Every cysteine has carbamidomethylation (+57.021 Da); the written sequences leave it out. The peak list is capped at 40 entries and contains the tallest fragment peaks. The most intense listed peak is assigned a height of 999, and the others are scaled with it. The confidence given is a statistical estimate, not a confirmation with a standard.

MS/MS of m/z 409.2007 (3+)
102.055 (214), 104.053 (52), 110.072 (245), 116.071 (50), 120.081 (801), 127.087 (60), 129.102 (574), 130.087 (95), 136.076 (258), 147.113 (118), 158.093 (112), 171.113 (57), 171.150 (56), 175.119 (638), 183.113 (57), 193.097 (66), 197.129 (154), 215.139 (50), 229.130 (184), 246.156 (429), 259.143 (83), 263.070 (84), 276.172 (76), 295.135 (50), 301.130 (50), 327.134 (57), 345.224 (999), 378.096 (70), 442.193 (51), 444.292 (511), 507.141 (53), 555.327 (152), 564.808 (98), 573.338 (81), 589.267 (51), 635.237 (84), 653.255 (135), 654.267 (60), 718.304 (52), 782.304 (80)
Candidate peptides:
* FKDM(+15.99)DEVVAR, probability 98%
Error: -0.5 ppm
Share of listed intensity explained: 69%
Bonds covered: 6 of 9
Observed mass: 1224.580 Da
Order not shown by the fragments: F1-K2, D3-D5
Peak assignments: 175.119 -> y1, 246.156 -> y2, 345.224 -> y3, 444.292 -> y4, 573.338 -> y5, 276.172 -> b2, 653.255 -> b5, 327.134 -> b5(2+), 782.304 -> b6, 158.093 -> y1-NH3, 229.130 -> y2-NH3, 555.327 -> y5-H2O, 259.143 -> b2-NH3, 718.304 -> b6-CH4SO, 171.113 -> int VA, 263.070 -> int DM(+15.99), 378.096 -> int DM(+15.99)D, 507.141 -> int DM(+15.99)DE, 102.055 -> imm E, 104.053 -> imm M, 120.081 -> imm F

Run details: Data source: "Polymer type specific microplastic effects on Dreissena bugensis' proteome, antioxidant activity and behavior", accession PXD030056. Sample origin: Dreissena rostriformis bugensis. Conditions of this sample: material: digestive gland. For digestion, trypsin was used. The peptides were measured on Q Exactive HF-X.